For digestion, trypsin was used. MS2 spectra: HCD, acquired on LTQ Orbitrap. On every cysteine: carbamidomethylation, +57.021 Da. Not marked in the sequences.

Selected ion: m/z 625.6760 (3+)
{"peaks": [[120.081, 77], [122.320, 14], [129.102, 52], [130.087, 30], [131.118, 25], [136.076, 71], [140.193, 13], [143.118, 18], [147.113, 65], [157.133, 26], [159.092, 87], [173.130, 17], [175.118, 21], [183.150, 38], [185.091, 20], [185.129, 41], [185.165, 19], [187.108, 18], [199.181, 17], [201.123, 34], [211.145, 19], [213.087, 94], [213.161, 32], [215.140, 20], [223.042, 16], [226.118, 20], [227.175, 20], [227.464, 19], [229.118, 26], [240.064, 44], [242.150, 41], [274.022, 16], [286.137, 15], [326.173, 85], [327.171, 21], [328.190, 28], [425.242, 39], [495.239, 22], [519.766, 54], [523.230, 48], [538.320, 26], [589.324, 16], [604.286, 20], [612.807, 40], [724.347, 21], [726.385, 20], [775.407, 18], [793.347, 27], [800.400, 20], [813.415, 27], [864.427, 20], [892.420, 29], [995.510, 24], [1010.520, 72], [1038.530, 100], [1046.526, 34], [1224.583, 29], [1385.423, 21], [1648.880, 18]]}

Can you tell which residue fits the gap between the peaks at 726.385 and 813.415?
The step is 87.030; serine (S) has residue mass 87.032 and matches it.

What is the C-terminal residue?
It is lysine (K).

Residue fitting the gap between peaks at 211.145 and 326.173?
The peaks are 115.028 apart, matching aspartate (D) with residue mass 115.027.

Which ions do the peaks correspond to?
147.113 [y1]; 173.130 [y3(2+)]; 589.324 [y5]; 726.385 [y6]; 813.415 [y7]; 1038.530 [y9]; 519.766 [y9(2+)]; 612.807 [y10(2+)]; 211.145 [b2]; 326.173 [b3]; 538.320 [b5]; 129.102 [y1-18]; 130.087 [y1-17]; 604.286 [y10-17(2+)]; 183.150 [a2]; 328.190 [int(DIV)]; 425.242 [int(PDIV)]; 159.092 [imm(W)]

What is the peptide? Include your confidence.
1. IPDIVIWPQSHDEVVK	confident